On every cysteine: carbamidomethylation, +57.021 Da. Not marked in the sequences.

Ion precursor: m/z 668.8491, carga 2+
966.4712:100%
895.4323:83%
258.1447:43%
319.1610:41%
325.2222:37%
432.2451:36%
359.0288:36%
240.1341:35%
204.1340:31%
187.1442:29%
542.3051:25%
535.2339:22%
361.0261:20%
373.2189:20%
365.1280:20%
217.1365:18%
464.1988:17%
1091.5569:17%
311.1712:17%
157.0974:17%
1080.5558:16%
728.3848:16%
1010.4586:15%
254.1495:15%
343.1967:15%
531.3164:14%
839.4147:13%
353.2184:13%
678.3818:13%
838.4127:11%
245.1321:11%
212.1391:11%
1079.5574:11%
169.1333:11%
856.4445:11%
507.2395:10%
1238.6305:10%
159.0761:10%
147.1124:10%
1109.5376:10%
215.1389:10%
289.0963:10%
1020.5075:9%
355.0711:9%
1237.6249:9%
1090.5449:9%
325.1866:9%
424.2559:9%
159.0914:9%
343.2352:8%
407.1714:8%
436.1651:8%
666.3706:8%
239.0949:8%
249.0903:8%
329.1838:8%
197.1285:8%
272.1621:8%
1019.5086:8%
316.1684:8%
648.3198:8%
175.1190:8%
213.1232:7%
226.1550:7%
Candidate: VGTIAGCFVIDGK
Est. probability: 0.99
Molecular formula: C59H97N15O18S; Mass error: -1.5 ppm; Backbone bonds with an ion: 12 of 12; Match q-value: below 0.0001; Organism: Bdellovibrio bacteriovorus; Observed mass: 1335.684 Da; Stretches of unproven order: none
Annotation: 147.1124 y1, 204.1340 y2, 319.1610 y3, 432.2451 y4, 531.3164 y5, 678.3818 y6, 838.4127 y7, 895.4323 y8, 966.4712 y9, 1079.5574 y10, 1237.6249 y12, 157.0974 b2, 258.1447 b3, 240.1341 b3-H2O, 353.2184 b4-H2O, 424.2559 b5-H2O, 159.0761 internal-GT, 187.1442 internal-TI-CO, 197.1285 internal-TI-H2O, 215.1389 internal-TI, 254.1495 internal-GTI-H2O, 272.1621 internal-GTI, 289.0963 internal-AGC, 343.1967 internal-GTIA, 365.1280 internal-GCF, 407.1714 internal-CFV, 436.1651 internal-AGCF, 464.1988 internal-GCFV, 1238.6305 y12+i

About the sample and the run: Recorded for this sample: organism: Bdellovibrio bacteriovorus; material: cells; extract: whole cell extract; method: Q Exactive, HCD, 120 min gradient. Digestion: trypsin. How were the ions fragmented? By HCD.